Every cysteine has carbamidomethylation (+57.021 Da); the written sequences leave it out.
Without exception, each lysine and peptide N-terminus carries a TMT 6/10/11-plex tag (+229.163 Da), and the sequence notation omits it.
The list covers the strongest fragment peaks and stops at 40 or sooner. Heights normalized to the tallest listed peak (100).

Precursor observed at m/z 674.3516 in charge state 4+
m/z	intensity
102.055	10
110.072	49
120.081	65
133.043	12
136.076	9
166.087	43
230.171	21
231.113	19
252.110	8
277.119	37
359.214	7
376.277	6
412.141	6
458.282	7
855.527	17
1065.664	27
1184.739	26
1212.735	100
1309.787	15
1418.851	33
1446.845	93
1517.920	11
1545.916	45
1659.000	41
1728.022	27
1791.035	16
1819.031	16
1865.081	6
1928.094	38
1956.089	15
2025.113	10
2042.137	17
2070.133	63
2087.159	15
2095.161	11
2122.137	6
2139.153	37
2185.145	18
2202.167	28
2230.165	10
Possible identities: {"EVLAGRPLFPHVLCHNCAVEF": "near certain"}
Modified residues: only the fixed ones
Formula: C119[13C]4H189N32[15N]O31S2
Calculated monoisotopic mass: 2693.3773 Da
Mass error: -0.0 ppm
Explained intensity: 84%
Bond coverage: 14 of 20
Taxon: Homo sapiens
Neutral mass: 2693.377 Da
Annotated peaks: 102.055 imm E, 110.072 imm H, 120.081 imm F, 133.043 imm C(cam), 166.087 y1, 230.171 cleaved tag, 252.110 int HN, 277.119 y2-H2O, 359.214 b1, 412.141 int CHN, 458.282 b2, 855.527 b6, 1065.664 b8, 1184.739 a9, 1212.735 b9, 1309.787 b10, 1418.851 a11, 1446.845 b11, 1517.920 a12, 1545.916 b12, 1659.000 b13, 1791.035 a14, 1819.031 b14, 1928.094 a15, 1956.089 b15, 2042.137 a16, 2070.133 b16, 2202.167 a17, 2230.165 b17

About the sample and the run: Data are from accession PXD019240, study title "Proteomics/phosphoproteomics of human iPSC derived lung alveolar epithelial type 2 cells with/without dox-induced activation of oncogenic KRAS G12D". In terms of species, the sample is from Homo sapiens. Sample conditions: strain: iPSC line with NKX2-1 GFP and SFTPC tdTomato reporters; material: iPSC-derived alveolar epithelial type 2 cells; genotype: doxycycline-inducible KRAS G12D in AAVS1; extract: whole proteome; tmt mix: doxycycline vs vehicle. The protein sample was treated with trypsin for digestion. Run on Q Exactive HF-X. The peak lists were processed by MaxQuant, which moves fragments of known charge to their 1+ m/z.